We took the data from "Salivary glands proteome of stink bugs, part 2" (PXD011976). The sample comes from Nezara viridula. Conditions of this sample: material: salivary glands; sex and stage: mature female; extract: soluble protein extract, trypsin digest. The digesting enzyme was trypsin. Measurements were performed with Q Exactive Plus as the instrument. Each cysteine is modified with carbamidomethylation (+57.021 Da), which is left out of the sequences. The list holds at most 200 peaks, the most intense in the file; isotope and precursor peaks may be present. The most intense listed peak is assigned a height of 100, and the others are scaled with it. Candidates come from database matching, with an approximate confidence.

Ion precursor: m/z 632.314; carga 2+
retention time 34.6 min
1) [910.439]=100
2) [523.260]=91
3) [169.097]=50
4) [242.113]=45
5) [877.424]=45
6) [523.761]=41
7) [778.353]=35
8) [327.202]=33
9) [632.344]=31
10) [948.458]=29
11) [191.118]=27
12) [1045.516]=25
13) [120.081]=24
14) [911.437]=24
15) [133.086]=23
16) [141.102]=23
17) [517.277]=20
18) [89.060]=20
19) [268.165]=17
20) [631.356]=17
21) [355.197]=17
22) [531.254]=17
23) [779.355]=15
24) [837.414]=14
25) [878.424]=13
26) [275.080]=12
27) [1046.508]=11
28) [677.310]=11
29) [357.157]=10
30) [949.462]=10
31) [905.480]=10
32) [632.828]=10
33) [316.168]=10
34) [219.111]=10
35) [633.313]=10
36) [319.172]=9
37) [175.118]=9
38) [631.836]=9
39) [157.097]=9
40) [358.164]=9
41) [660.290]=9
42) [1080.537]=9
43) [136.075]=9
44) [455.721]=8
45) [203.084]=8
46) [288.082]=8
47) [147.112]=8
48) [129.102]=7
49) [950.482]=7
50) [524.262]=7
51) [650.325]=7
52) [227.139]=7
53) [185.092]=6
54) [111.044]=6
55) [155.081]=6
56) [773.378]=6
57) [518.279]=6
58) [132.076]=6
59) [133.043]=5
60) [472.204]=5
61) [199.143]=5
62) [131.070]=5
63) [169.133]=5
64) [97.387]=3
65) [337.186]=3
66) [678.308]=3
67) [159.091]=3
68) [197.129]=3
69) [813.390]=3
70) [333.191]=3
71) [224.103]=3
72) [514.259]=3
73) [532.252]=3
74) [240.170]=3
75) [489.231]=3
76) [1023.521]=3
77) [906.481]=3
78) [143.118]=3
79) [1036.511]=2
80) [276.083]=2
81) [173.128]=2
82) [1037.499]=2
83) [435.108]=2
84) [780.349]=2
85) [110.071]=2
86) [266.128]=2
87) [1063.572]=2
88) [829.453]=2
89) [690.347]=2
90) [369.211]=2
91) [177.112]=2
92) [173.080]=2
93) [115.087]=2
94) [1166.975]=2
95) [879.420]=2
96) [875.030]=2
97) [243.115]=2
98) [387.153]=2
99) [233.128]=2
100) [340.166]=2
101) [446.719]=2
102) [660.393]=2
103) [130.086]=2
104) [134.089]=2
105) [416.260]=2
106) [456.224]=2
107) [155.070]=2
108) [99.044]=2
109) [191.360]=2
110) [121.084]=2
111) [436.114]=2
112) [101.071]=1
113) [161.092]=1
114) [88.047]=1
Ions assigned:
mz,ion
147.11,y1
333.19,y2
517.28,y4
677.31,y5
778.35,y6
877.42,y7
948.46,y8
1045.52,y9
523.26,y9^2
219.11,b2
316.17,b3
129.10,y1-H2O
130.09,y1-NH3
660.29,y5-NH3
514.26,y9-H2O^2
191.12,a2
268.17,PAV internal
369.21,PAVT internal
120.08,imm(F)
133.04,imm(C(cam))
159.09,imm(W)
121.08,imm(F) iso1
518.28,y4 iso1
523.76,y9^2 iso1
524.26,y9^2 iso2
678.31,y5 iso1
779.36,y6 iso1
878.42,y7 iso1
879.42,y7 iso2
949.46,y8 iso1
Leading candidate: AFPAVTCPSWK [99%]
PTMs: only the fixed ones; Molecular formula: C59H86N14O15S; Calculated mass: 1262.6118 Da; Cleavages seen: 8 of 10; Source protein: Lipase domain-containing protein (NEZAVI_LOCUS15157, A0A9P0MX30); Measured neutral mass: 1262.613 Da